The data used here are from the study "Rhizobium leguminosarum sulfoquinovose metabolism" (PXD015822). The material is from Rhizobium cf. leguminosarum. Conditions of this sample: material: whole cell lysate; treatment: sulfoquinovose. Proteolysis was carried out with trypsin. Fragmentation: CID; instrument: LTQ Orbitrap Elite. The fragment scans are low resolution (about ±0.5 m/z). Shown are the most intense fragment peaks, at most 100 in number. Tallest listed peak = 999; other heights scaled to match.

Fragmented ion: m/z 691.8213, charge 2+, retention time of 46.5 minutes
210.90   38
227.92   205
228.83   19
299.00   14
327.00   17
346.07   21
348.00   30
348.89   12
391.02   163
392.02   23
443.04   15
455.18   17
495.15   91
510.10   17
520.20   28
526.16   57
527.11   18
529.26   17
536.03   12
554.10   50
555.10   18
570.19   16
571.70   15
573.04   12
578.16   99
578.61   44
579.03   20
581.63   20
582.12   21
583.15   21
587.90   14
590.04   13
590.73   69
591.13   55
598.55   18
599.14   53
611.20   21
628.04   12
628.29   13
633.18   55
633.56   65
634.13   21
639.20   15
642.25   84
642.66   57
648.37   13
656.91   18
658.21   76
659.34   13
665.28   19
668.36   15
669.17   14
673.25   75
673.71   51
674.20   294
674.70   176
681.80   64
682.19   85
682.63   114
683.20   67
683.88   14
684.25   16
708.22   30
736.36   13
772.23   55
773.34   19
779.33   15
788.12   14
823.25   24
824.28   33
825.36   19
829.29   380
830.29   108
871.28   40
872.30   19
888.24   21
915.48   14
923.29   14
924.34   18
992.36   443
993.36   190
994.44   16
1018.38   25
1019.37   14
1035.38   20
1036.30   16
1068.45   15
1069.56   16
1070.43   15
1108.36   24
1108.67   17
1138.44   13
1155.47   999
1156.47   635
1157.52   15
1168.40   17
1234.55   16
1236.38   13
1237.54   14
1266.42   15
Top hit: VQYYGNYFGGSK [99%]
Modified residues: none
Molecular formula: C65H87N15O19
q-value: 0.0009
Measured neutral mass: 1381.628 Da
Termini: one end was not made by the enzyme
Order not fixed by the main ion series: G9-K12
What each peak is:
210.90: b2-NH3
227.92: b2
348.00: y4
391.02: b3
392.02: b3 isotope
495.15: y5
526.16: a4
554.10: b4
555.10: b4 isotope
578.16: y10 2+
583.15: a5
611.20: b5
633.18: y11-H2O 2+
642.25: y11 2+
658.21: y6
659.34: y6 isotope
682.63: precursor-H2O 2+
708.22: b6-NH3
772.23: y7
773.34: y7 isotope
829.29: y8
830.29: y8 isotope
871.28: b7-NH3
872.30: b7-NH3 isotope
888.24: b7
992.36: y9
993.36: y9 isotope
1018.38: b8-NH3
1019.37: b8-NH3 isotope
1155.47: y10
1156.47: y10 isotope